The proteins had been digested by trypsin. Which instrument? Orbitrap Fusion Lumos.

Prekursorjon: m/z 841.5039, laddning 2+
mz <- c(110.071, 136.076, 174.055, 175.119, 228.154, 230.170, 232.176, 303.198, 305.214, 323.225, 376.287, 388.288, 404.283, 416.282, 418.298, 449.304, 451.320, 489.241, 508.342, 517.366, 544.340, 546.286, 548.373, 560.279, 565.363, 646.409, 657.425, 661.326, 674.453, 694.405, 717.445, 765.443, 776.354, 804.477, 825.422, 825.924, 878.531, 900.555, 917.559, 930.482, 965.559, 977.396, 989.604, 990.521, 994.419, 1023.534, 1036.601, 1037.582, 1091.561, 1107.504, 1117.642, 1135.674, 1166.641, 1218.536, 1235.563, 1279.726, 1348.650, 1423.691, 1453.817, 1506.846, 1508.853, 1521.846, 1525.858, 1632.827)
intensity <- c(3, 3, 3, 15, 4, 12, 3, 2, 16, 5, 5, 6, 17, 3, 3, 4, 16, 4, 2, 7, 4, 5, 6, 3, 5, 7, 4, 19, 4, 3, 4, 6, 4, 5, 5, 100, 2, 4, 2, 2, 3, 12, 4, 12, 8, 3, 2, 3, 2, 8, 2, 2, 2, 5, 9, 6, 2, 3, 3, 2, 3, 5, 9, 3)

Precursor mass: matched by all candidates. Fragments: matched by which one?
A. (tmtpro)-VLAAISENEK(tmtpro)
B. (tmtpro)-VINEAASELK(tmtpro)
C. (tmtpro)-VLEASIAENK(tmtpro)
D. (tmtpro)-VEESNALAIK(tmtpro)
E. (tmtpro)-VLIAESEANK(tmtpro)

Answer: C

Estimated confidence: 99%
Fragment annotation: tag ion 305.214 | a1 376.287 | b1 404.283 | y1 451.320 | b2 517.366 | y2 565.363 | b3 646.409 | y3 694.405 | b4 717.445 | y4 765.443 | b5 804.477 | y5 878.531 | b6 917.559 | y6 965.559 | y7 1036.601 | b8 1117.642